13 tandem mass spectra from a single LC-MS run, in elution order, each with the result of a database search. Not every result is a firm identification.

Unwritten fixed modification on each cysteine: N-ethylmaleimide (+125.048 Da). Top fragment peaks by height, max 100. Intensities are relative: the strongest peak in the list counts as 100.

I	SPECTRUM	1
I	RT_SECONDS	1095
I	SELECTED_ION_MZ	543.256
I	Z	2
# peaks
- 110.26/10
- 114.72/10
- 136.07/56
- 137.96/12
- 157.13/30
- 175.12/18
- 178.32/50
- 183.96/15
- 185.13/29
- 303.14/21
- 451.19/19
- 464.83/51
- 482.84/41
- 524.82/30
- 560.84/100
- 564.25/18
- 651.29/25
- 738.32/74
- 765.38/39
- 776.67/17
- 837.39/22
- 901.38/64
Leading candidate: IAYSSGM[Oxidation]GGAR
Assignment confidence: highly likely, 90%
Chemical formula: C44H72N14O16S
Calculated mass: 1084.4971 Da
Intensity explained: 47%
Backbone bonds with an ion: 5 of 10
Assignments:
* 175.12 = y1+
* 564.25 = y6+
* 651.29 = y7+
* 738.32 = y8+
* 901.38 = y9+
* 451.19 = y9++
* 185.13 = b2+
* 837.39 = y9-CH4SO+
* 157.13 = a2+
* 136.07 = imm Y

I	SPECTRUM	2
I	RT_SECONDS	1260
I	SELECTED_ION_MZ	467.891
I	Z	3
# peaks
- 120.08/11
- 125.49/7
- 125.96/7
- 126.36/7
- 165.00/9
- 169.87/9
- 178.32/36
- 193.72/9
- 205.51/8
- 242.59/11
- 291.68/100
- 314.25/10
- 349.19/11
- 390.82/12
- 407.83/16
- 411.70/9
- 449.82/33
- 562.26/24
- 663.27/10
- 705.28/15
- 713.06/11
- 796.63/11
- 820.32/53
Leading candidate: none found

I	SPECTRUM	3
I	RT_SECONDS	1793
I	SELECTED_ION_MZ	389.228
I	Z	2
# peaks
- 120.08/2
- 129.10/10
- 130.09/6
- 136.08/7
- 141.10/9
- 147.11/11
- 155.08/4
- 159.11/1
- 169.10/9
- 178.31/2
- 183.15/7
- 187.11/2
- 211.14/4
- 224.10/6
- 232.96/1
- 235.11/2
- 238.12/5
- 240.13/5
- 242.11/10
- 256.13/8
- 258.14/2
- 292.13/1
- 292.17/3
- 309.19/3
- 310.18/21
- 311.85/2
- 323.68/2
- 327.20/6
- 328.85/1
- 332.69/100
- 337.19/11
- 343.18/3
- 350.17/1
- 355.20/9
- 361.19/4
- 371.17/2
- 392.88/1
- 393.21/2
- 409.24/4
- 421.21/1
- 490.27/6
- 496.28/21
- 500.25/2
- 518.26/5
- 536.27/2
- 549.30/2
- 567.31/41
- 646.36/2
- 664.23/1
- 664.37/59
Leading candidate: LPASVYK
Assignment confidence: almost certain, 98%
Chemical formula: C37H60N8O10
Calculated mass: 776.4432 Da
Intensity explained: 83%
Backbone bonds with an ion: 6 of 6
Assignments:
* 147.11 = y1+
* 310.18 = y2+
* 409.24 = y3+
* 496.28 = y4+
* 567.31 = y5+
* 664.37 = y6+
* 332.69 = y6++
* 211.14 = b2+
* 129.10 = y1-H2O+
* 130.09 = y1-NH3+
* 292.17 = y2-H2O+
* 549.30 = y5-H2O+
* 646.36 = y6-H2O+
* 323.68 = y6-H2O++
* 183.15 = a2+
* 141.10 = int(PA-CO)
* 159.11 = int(SV-CO)
* 169.10 = int(PA)
* 187.11 = int(SV)
* 238.12 = int(PAS-H2O)
* 240.13 = int(ASV-H2O)
* 256.13 = int(PAS)
* 258.14 = int(ASV)
* 350.17 = int(SVY)
* 355.20 = int(PASV)
* 421.21 = int(ASVY)
* 518.26 = int(PASVY)
* 136.08 = imm Y

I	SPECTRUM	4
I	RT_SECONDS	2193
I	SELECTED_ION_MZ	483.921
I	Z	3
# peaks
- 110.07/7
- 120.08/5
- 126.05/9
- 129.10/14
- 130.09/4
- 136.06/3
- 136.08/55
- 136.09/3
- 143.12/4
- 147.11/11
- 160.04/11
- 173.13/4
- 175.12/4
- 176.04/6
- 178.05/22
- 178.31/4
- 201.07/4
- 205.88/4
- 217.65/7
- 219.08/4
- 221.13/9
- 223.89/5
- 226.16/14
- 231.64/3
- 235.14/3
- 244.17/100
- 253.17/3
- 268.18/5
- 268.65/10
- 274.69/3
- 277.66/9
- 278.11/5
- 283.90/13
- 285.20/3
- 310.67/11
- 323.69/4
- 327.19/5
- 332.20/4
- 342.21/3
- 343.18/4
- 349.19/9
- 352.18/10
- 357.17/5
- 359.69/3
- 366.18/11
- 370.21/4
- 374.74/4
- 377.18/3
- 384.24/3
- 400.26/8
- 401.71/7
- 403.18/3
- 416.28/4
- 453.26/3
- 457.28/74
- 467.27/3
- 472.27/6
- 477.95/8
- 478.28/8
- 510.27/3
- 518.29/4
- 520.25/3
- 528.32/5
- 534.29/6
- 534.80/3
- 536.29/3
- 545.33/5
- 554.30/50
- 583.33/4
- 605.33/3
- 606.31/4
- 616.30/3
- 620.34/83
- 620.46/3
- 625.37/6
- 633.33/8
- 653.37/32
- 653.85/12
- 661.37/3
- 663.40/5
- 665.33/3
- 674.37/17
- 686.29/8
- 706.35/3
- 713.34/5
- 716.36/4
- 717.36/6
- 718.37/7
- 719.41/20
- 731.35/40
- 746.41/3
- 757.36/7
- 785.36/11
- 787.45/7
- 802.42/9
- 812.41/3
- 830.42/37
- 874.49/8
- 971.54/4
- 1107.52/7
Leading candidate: no peptide assigned

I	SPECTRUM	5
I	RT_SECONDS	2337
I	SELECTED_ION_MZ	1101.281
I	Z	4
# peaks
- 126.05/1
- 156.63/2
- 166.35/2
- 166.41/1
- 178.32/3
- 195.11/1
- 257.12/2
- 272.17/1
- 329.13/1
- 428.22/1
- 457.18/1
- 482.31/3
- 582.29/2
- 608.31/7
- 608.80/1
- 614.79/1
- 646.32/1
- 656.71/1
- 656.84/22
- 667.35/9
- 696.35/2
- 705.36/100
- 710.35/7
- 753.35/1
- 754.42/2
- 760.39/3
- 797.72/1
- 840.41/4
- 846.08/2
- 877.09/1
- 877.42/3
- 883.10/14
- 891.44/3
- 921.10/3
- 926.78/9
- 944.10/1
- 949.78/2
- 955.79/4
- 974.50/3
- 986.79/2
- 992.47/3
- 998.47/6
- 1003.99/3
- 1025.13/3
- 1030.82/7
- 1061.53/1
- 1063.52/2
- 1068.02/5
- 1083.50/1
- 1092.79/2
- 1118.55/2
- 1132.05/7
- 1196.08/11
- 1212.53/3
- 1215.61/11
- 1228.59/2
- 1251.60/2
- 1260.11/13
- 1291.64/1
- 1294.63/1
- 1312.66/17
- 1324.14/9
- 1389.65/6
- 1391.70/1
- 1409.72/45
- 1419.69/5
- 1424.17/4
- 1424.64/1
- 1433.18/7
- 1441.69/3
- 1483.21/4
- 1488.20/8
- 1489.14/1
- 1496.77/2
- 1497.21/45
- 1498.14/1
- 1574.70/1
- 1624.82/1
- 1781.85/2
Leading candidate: not identified

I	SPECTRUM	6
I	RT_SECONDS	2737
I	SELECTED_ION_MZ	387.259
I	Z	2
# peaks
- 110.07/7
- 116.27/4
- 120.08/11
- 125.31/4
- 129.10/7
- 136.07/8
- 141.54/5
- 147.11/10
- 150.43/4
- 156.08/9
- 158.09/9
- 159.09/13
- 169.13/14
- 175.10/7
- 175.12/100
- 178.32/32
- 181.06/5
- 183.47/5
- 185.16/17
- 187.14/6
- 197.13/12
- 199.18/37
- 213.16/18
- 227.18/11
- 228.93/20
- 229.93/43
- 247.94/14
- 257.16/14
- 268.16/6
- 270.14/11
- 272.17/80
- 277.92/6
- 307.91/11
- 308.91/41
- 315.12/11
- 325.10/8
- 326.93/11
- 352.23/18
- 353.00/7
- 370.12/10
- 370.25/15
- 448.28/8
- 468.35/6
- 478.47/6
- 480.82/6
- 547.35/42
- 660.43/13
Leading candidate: no confident match

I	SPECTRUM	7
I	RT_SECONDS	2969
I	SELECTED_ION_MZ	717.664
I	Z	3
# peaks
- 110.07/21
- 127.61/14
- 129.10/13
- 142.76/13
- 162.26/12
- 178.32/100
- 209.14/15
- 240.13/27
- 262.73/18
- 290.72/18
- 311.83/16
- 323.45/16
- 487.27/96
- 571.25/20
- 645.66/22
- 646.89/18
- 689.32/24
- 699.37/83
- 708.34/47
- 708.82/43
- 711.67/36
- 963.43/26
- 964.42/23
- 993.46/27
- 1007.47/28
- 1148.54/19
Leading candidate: unidentified

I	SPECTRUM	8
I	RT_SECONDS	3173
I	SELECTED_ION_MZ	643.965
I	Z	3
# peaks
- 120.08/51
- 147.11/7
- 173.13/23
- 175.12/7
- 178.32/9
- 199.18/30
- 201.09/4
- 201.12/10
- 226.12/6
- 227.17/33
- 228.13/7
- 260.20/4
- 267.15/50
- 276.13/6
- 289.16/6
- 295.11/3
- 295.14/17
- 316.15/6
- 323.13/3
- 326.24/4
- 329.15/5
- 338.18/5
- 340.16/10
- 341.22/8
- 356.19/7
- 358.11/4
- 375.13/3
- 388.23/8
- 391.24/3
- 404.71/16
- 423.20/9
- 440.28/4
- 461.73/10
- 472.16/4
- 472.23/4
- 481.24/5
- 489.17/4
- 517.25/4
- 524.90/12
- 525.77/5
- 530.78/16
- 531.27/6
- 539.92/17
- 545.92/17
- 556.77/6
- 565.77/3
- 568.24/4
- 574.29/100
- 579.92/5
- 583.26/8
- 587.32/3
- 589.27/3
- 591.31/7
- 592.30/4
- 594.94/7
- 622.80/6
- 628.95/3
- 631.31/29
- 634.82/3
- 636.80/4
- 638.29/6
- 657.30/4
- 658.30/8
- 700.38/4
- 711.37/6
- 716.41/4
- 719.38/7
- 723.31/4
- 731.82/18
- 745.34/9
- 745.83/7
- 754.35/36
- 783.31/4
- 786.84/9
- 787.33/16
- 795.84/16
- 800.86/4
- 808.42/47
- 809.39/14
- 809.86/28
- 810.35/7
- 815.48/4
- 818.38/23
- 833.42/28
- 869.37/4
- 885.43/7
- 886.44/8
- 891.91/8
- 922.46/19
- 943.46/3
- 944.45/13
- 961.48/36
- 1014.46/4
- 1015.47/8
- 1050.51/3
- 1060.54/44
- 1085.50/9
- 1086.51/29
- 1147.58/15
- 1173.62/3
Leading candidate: no peptide assigned

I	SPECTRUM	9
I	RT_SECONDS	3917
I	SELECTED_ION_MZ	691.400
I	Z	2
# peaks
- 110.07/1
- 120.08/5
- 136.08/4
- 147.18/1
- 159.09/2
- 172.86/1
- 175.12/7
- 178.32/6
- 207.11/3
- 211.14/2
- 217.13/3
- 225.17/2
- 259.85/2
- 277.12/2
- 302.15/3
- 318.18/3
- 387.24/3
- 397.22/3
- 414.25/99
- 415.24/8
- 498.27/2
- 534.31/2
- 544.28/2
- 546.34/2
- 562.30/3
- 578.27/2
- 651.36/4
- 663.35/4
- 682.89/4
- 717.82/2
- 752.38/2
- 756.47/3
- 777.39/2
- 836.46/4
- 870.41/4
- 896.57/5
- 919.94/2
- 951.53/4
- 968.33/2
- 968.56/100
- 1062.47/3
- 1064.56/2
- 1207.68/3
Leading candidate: RIYIPLPDPAAR
Assignment confidence: more likely than not, 80%
Other contenders: anything else, less likely, 20%
Assignments:
* 175.12 = y1+
* 414.25 = y4+
* 836.46 = y8+
* 546.34 = b4+
* 756.47 = b6+
* 968.56 = b8+
* 1207.68 = b11+
* 397.22 = y4-NH3+
* 415.24 = b3-H2O+
* 951.53 = b8-NH3+
* 682.89 = prec-NH3++
* 211.14 = int(IP)
* 136.08 = imm Y

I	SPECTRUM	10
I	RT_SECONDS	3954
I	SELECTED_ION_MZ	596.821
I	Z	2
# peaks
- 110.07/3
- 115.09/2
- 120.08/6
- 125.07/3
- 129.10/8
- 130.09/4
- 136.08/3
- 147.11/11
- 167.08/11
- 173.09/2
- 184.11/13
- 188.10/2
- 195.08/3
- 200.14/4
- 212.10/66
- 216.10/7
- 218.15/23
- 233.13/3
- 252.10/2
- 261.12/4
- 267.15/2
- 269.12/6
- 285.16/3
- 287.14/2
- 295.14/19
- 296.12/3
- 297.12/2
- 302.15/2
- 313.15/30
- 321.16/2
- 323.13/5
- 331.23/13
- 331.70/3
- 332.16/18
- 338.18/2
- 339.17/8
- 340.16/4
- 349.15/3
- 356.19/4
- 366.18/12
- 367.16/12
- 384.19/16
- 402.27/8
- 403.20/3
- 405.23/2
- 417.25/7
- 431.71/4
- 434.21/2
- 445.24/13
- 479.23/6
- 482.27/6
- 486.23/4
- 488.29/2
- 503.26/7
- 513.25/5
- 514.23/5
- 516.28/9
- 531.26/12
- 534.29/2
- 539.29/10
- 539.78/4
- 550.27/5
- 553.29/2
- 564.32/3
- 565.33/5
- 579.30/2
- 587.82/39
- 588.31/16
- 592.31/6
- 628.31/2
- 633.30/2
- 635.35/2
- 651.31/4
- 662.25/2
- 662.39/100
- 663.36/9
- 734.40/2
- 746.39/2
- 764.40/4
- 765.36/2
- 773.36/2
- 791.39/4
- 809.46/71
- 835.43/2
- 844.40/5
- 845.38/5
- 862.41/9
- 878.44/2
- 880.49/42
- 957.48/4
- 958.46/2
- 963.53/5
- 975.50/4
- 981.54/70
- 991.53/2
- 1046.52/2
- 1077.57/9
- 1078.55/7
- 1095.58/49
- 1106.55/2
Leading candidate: unidentified

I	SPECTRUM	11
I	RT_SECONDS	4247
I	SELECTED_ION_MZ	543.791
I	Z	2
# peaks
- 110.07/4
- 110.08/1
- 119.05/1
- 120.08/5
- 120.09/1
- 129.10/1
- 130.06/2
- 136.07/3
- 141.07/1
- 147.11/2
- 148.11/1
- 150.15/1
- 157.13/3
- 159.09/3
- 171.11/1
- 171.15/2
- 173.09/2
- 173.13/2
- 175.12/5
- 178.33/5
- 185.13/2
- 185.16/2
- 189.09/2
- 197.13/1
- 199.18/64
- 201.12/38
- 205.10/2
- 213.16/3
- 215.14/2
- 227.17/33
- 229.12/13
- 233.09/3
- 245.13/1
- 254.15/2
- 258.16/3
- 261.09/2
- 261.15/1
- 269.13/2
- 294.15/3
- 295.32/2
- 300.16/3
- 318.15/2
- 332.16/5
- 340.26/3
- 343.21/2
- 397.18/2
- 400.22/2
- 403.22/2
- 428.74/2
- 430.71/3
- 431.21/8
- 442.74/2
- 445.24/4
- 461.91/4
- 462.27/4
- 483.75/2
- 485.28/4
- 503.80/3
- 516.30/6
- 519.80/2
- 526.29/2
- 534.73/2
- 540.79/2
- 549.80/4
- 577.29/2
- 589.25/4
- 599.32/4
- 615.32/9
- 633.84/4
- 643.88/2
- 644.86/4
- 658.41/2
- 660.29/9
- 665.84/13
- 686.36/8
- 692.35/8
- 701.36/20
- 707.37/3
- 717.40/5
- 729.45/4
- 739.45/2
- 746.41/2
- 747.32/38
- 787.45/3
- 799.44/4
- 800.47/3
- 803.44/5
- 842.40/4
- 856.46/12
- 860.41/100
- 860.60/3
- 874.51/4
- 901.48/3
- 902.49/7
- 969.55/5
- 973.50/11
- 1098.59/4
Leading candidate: IILSACWR
Assignment confidence: highly likely, 90%
Chemical formula: C50H79N13O12S
Calculated mass: 1085.5692 Da
Intensity explained: 52%
Backbone bonds with an ion: 6 of 7
Assignments:
* 175.12 = y1+
* 589.25 = y3+
* 660.29 = y4+
* 747.32 = y5+
* 860.41 = y6+
* 430.71 = y6++
* 973.50 = y7+
* 227.17 = b2+
* 340.26 = b3+
* 842.40 = y6-H2O+
* 199.18 = a2+
* 173.13 = int(LS-CO)
* 201.12 = int(LS)
* 159.09 = imm W
Probable second peptide in the scan: DLATMELGLSHSLSR [z=3] - b2+ 229.12, y4+ 462.27, y5+ 599.32, y6+ 686.36, y7+ 799.44, y8+ 856.46, y9+ 969.55, y10+ 1098.59

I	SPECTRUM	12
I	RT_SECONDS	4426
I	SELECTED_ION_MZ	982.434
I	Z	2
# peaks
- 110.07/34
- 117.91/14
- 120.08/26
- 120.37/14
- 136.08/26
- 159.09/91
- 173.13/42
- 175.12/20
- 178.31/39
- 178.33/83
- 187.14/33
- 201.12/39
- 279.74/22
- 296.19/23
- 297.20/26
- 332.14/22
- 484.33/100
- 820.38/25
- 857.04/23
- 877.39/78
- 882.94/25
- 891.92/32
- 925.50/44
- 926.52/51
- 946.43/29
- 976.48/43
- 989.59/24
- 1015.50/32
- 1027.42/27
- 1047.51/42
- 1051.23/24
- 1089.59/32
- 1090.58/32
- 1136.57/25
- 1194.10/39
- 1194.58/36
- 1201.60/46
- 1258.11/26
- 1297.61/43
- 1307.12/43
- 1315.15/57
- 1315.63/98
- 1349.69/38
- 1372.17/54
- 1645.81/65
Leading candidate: WSTEYSYAVGDGMWGVR
Assignment confidence: highly likely, 90%
Chemical formula: C89H122N22O27S
Calculated mass: 1962.8570 Da
Intensity explained: 21%
Backbone bonds with an ion: 6 of 16
Assignments:
* 175.12 = y1+
* 820.38 = y7+
* 877.39 = y8+
* 976.48 = y9+
* 1047.51 = y10+
* 1297.61 = y12+
* 136.08 = imm Y
* 159.09 = imm W

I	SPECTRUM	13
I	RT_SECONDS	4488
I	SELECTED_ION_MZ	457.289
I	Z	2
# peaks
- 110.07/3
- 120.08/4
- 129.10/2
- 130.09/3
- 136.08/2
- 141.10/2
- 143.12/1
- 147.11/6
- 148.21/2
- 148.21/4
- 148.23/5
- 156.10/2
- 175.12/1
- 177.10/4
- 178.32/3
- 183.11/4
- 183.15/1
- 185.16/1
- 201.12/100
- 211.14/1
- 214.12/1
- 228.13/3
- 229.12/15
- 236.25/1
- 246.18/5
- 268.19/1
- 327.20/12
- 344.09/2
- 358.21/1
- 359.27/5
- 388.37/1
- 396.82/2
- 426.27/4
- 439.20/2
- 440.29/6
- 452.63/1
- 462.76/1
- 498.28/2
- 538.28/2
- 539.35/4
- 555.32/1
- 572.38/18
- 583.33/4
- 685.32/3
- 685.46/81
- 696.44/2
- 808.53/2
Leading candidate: DILNVLVK
Assignment confidence: more likely than not, 75%
Other contenders: anything else, less likely, 25%
Assignments:
* 147.11 = y1+
* 246.18 = y2+
* 359.27 = y3+
* 572.38 = y5+
* 685.46 = y6+
* 229.12 = b2+
* 555.32 = b5+
* 129.10 = y1-H2O+
* 130.09 = y1-NH3+
* 538.28 = b5-NH3+
* 201.12 = a2+
* 214.12 = int(NV)
* 228.13 = int(LN)
* 327.20 = int(LNV)
* 426.27 = int(NVLV)
* 440.29 = int(ILNV)

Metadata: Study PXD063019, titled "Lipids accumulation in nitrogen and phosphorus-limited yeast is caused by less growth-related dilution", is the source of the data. Species in the dataset: Yarrowia lipolytica and Rhodotorula toruloides. Experimental condition: strain: IFO0880; material: cells; method: label-free data-dependent acquisition, Orbitrap Fusion Lumos. Cleaved with trypsin. Precursor fragmentation: HCD.